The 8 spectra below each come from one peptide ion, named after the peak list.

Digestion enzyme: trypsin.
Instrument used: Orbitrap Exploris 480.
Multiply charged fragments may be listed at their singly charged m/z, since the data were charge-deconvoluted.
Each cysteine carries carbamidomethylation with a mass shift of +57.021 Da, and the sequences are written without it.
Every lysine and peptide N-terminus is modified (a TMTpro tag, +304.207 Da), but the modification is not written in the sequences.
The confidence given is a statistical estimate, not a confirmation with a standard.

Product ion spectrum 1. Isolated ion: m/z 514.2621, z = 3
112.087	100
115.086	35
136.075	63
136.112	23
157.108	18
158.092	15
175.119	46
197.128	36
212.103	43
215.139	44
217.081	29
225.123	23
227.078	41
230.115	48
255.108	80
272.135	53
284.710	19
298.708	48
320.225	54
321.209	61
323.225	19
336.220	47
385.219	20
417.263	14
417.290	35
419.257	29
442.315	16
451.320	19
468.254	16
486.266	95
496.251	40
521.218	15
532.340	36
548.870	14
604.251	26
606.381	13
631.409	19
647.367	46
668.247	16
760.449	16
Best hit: NLDLIM[Oxidation]GCER
Match probability: 0.99
Close rivals: none found
Elemental formula: C57[13C]7H110N16[15N]2O21S2
Error: -4.2 ppm
Matched intensity: 25%
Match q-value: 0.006
Peak labels: 112.087 [immonium R-NH3], 157.108 [y1-H2O], 158.092 [y1-NH3], 175.119 [y1], 419.257 [b1], 521.218 [y4], 532.340 [b2], 604.251 [y5-CH4SO], 647.367 [b3], 668.247 [y5], 760.449 [b4]

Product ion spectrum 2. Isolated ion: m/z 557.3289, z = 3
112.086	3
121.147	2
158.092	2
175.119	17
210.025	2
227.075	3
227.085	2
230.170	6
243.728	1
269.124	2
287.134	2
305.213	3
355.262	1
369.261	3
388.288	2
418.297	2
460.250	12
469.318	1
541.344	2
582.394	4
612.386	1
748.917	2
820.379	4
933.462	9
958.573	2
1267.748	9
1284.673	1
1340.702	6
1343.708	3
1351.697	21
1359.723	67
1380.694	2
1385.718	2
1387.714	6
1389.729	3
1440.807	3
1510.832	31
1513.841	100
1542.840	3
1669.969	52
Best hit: KISSGEGVER
Match probability: 0.99
Close rivals: none found
Elemental formula: C59[13C]14H126N16[15N]4O23
Error: -0.4 ppm
Matched intensity: 30%
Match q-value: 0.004
Peak labels: 112.086 [immonium R-NH3], 158.092 [y1-NH3], 175.119 [y1], 287.134 [y2-NH3], 305.213 [intact tag], 369.261 [b1++], 460.250 [y4], 469.318 [b3++], 541.344 [b5++], 820.379 [y8], 933.462 [y9], 1267.748 [b7], 1669.969 [precursor]

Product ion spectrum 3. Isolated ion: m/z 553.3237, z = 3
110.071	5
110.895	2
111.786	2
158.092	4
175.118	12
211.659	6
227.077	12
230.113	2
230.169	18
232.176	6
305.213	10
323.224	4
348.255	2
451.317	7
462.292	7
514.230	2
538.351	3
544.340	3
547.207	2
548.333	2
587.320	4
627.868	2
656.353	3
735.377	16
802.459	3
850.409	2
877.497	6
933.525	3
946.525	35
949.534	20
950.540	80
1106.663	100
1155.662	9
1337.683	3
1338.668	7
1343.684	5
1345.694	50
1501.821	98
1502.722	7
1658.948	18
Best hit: AKDTMVTQR
Match probability: 0.90
Close rivals: none found
Elemental formula: C58[13C]14H126N16[15N]4O21S
Error: +0.9 ppm
Matched intensity: 11%
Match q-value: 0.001
Peak labels: 158.092 [y1-NH3], 175.118 [y1], 305.213 [intact tag], 348.255 [a1], 462.292 [b3++], 627.868 [b6++], 735.377 [y6], 850.409 [y7], 1155.662 [b5]

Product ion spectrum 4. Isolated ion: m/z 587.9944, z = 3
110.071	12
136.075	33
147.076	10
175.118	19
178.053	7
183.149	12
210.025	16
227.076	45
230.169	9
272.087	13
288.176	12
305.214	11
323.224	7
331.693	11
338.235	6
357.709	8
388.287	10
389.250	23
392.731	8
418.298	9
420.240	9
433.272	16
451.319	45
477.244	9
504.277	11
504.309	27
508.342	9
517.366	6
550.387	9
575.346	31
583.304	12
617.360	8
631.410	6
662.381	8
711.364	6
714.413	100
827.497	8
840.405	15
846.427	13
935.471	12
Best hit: QAASDSALPIDTIR
Match probability: 0.99
Close rivals: none found
Elemental formula: C69[13C]7H129N19[15N]2O26
Error: +1.2 ppm
Matched intensity: 46%
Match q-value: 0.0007
Peak labels: 175.118 [y1], 305.214 [intact tag], 357.709 [y6++], 389.250 [y3], 433.272 [b1], 504.277 [y4], 504.309 [b2], 575.346 [b3], 617.360 [y5], 662.381 [b4], 714.413 [y6], 827.497 [y7], 846.427 [b6-H2O], 935.471 [b7]

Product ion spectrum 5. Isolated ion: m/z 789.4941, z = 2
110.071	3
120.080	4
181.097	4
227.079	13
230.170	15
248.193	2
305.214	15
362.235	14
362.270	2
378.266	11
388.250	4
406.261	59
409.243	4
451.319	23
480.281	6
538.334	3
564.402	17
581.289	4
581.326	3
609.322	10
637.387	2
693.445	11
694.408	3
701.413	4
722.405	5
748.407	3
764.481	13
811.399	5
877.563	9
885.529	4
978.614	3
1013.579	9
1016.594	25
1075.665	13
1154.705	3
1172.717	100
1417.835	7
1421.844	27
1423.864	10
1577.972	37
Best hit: TPPTLAELK
Match probability: 0.99
Close rivals: none found
Elemental formula: C60[13C]14H126N12[15N]4O20
Error: +3.2 ppm
Matched intensity: 68%
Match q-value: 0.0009
Peak labels: 305.214 [intact tag], 378.266 [a1], 406.261 [b1], 409.243 [internal PPTL], 451.319 [y1], 480.281 [internal PPTLA], 538.334 [y7++], 564.402 [y2], 609.322 [internal PPTLAE], 693.445 [y3], 701.413 [b4], 764.481 [y4], 877.563 [y5], 885.529 [b6], 978.614 [y6], 1075.665 [y7], 1154.705 [y8-H2O], 1172.717 [y8], 1577.972 [precursor]

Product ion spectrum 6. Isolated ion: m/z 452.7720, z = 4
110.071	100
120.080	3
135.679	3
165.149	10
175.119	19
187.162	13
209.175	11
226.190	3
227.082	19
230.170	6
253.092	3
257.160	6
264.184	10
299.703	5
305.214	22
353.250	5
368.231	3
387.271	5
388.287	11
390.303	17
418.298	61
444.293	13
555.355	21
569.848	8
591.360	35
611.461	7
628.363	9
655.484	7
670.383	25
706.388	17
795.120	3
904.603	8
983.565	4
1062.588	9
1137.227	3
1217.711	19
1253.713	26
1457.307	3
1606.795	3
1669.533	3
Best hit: LHDKDFGLVR
Match probability: 0.99
Close rivals: none found
Elemental formula: C70[13C]14H136N18[15N]4O21
Error: -0.7 ppm
Matched intensity: 72%
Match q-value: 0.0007
Peak labels: 110.071 [immonium H], 120.080 [immonium F], 175.119 [y1], 253.092 [internal HD], 257.160 [y2-NH3], 305.214 [intact tag], 368.231 [b4+++], 387.271 [y3], 390.303 [a1], 418.298 [b1], 444.293 [y4], 555.355 [b2], 569.848 [y7++], 591.360 [y5], 670.383 [b3], 706.388 [y6], 1217.711 [b5], 1253.713 [y8]

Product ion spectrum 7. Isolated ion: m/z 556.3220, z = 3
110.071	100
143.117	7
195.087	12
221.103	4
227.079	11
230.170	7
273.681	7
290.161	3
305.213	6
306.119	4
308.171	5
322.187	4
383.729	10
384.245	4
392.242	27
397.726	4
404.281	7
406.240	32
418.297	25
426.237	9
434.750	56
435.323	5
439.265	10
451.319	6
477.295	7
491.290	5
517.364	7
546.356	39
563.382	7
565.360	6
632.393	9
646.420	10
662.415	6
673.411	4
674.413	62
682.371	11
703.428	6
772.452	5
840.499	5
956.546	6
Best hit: VLDACAAPGGK
Match probability: 0.90
Close rivals: none found
Elemental formula: C60[13C]14H125N15[15N]4O21S
Error: +4.3 ppm
Matched intensity: 9%
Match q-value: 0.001
Peak labels: 305.213 [intact tag], 404.281 [b1], 451.319 [y1], 517.364 [b2], 565.360 [y3], 632.393 [b3], 662.415 [y4], 703.428 [b4]

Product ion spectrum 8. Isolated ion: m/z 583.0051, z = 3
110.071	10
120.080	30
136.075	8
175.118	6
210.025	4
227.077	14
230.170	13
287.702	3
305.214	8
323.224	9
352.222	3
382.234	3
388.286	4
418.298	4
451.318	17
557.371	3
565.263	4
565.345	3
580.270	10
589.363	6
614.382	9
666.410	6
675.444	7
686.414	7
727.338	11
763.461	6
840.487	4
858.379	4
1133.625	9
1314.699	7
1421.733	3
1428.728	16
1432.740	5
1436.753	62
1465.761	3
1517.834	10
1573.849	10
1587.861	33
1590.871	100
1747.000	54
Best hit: LREPGFEYK
Match probability: 0.99
Close rivals: none found
Elemental formula: C69[13C]14H129N15[15N]4O21
Error: -1.5 ppm
Matched intensity: 31%
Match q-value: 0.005
Peak labels: 120.080 [immonium F], 136.075 [immonium Y], 287.702 [b2++], 305.214 [intact tag], 352.222 [b3++], 418.298 [b1], 451.318 [y1], 557.371 [b2-NH3], 614.382 [y2], 675.444 [a3], 686.414 [b3-NH3], 840.487 [b5-NH3], 1133.625 [b7], 1747.000 [precursor]